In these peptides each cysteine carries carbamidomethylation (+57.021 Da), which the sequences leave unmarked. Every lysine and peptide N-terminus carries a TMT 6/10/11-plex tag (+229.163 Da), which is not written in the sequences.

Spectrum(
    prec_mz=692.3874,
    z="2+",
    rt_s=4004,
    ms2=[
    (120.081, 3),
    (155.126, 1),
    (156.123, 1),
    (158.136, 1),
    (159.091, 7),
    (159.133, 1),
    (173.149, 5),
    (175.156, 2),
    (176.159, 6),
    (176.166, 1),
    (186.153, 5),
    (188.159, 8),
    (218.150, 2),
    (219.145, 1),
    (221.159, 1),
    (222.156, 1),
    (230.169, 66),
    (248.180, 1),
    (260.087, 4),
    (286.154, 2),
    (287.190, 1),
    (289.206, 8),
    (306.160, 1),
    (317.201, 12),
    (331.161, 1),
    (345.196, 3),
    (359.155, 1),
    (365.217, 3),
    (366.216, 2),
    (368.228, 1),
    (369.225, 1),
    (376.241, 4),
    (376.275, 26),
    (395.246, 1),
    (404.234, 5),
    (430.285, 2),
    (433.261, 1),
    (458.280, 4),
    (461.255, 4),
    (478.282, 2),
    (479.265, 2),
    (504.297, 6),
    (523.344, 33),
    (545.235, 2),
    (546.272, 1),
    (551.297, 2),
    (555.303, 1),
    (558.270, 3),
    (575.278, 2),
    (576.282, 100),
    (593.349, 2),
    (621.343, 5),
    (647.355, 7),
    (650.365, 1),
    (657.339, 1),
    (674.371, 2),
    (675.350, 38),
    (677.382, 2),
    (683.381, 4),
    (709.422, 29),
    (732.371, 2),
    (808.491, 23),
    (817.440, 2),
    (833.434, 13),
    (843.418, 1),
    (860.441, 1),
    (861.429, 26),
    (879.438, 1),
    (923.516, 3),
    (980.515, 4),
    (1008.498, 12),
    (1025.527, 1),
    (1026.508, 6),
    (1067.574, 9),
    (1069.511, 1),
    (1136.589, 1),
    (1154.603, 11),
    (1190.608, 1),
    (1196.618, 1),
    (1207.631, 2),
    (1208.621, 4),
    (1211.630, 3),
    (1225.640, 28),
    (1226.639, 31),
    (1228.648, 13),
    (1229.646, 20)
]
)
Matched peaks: b4 at 576.282; cleaved tag at 230.169; b5 at 675.350; y2 at 523.344; y3 at 709.422; b6 at 861.429; y1 at 376.275; y4 at 808.491; a6 at 833.434; b1 at 317.201; b7 at 1008.498; y7 at 1067.574; a1 at 289.206; a5 at 647.355; Imm-W at 159.091; b2 at 404.234; a2 at 376.241; b3 at 461.255; p-H2O^2 at 683.381; internal-SGD at 260.087; Imm-F at 120.081; y5 at 923.516; b4-H2O at 558.270; internal-VW at 286.154; b5-H2O at 657.339; internal-SGDV at 359.155; b6-H2O at 843.418; a3 at 433.261
Sequence: SSGDVWFK
Chance of being right: 99%
Modified residues: only the fixed ones | Elemental formula: C59[13C]8H100N12[15N]2O17 | Calculated monoisotopic mass: 1382.7600 Da | Cleavages seen: 7 of 7 | Species: Drosophila melanogaster | Measured neutral mass: 1382.760 Da

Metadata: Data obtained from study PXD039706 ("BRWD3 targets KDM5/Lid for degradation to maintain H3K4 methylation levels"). This one is from Drosophila melanogaster. Recorded for this sample: material: embryos; time: 18-24 h after egg laying; extract: anti-HA immunoprecipitation; mixed conditions: BRWD3-HA IP and Oregon-R control IP, 3 replicates each. Protease for the digest: trypsin. The spectra come from Orbitrap Fusion, and fragmentation was by HCD.